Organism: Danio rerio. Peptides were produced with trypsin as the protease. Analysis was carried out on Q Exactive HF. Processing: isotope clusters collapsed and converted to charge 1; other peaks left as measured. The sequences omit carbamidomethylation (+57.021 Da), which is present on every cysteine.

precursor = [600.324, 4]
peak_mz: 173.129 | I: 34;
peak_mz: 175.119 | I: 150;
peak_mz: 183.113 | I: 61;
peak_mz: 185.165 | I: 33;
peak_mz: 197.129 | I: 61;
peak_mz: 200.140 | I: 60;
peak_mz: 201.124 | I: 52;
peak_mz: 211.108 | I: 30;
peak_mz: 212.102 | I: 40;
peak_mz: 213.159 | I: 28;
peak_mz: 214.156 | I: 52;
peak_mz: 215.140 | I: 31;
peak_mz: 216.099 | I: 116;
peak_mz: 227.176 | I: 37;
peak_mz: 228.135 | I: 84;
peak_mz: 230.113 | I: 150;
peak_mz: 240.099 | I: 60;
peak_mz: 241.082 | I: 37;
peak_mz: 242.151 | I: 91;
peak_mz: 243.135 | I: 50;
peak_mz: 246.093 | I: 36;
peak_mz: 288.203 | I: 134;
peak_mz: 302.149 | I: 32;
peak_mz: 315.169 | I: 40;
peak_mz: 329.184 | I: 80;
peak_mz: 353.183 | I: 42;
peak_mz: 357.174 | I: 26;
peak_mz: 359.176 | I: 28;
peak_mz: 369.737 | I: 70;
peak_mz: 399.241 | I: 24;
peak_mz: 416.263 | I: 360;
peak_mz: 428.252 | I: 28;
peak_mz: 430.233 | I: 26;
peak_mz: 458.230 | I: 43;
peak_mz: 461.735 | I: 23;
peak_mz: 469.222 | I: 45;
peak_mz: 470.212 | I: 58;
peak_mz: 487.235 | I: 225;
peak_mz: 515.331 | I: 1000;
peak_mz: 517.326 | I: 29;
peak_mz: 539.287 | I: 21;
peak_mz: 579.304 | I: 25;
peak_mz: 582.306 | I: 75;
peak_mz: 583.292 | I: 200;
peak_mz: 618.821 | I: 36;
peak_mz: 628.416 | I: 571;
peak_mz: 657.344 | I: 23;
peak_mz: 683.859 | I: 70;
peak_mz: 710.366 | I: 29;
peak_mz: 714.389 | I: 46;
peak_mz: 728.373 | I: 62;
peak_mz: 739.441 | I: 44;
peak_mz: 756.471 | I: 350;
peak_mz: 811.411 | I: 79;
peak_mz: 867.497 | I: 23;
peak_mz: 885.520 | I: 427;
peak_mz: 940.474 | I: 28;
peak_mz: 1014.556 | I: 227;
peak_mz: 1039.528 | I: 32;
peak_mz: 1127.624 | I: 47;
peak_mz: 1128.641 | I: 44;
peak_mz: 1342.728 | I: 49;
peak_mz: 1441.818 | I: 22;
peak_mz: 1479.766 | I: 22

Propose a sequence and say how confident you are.
QLMNLQTQVTNLEEQIVQLR, almost certain

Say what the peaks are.
515.331 -> y4, 628.416 -> y5, 885.520 -> y7, 416.263 -> y3, 756.471 -> y6, 1014.556 -> y8, 487.235 -> b4, 583.292 -> b5-NH3, 230.113 -> int QT, 175.119 -> y1, 288.203 -> y2, 216.099 -> int TN, 242.151 -> b2, 228.135 -> int NL, 329.184 -> int TQV, 811.411 -> b7-H2O, 582.306 -> b5-H2O, 728.373 -> b6, 183.113 -> int VT-H2O, 200.140 -> int NL-CO, 470.212 -> b4-NH3, 214.156 -> a2, 201.124 -> int VT, 243.135 -> int LE, 1342.728 -> y11, 469.222 -> b4-H2O, 739.441 -> y6-NH3, 212.102 -> int QT-H2O, 315.169 -> int VTN, 246.093 -> int MN, 173.129 -> int VT-CO, 185.165 -> int IV-CO, 1039.528 -> b9-NH3, 215.140 -> int LE-CO, 710.366 -> b6-H2O, 359.176 -> int LMN, 213.159 -> int IV, 428.252 -> int VTNL, 430.233 -> int TQVT, 399.241 -> y3-NH3, 867.497 -> y7-H2O, 1441.818 -> y12

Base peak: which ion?
Ion y4 is the peak at m/z 515.331: the last 4 residues (VQLR), charge 1+.

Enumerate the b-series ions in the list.
b2, b4 and b6.

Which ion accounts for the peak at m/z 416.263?
m/z 416.263 = y3; the last 3 residues (QLR), charge 1+.

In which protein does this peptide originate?
Keratin 15 (krt15, B0UYS0), residues 361 to 380.